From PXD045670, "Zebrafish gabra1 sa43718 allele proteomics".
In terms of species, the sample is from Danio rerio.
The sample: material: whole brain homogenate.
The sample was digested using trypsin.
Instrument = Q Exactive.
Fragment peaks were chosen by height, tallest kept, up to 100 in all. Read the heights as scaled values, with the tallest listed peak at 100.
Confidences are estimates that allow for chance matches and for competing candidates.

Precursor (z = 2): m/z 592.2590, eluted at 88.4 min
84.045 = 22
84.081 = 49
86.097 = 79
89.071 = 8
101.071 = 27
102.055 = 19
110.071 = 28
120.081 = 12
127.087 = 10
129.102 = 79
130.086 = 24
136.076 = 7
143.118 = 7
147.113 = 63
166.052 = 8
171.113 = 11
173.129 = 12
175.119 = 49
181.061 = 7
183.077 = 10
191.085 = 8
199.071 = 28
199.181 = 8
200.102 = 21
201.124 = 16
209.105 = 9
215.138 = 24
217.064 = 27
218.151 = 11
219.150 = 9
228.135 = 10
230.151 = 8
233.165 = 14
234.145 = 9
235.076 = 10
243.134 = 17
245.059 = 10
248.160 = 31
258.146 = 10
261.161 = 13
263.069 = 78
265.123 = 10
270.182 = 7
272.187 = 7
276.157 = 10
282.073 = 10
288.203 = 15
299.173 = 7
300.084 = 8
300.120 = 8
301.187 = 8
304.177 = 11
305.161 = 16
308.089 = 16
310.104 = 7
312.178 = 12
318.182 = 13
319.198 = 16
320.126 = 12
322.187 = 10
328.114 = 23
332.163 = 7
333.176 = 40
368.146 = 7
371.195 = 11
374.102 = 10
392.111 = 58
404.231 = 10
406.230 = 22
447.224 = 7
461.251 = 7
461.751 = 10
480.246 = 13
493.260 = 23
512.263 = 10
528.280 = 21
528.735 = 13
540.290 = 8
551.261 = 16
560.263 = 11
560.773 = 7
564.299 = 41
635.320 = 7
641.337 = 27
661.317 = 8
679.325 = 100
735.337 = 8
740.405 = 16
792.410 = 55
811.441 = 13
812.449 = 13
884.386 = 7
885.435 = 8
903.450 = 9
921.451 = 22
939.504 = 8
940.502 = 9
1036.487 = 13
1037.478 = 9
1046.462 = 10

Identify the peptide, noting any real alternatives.
M(+15.99)DEIDASSATK
P(correct): 99%

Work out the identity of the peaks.
147.113: y1; 248.160: y2; 319.198: y3; 406.230: y4; 493.260: y5; 564.299: y6; 679.325: y7; 792.410: y8; 921.451: y9; 1036.487: y10; 263.069: b2; 392.111: b3; 129.102: y1-H2O; 130.086: y1-NH3; 230.151: y2-H2O; 301.187: y3-H2O; 661.317: y7-H2O; 199.071: b2-CH4SO; 245.059: b2-H2O; 328.114: b3-CH4SO; 374.102: b3-H2O; 235.076: a2; 560.263: p-CH4SO^2+; 84.045: Imm-E-H2O; 84.081: Imm-K-NH3; 86.097: Imm-L/I; 102.055: Imm-E
Likely also present: LEQAVTEVHR (2+, m/z 591.32): 175.119: y1; 243.134: b2; 312.178: y2; 371.195: b3; 540.290: y4; 641.337: y5; 740.405: y6; 811.441: y7; 939.504: y8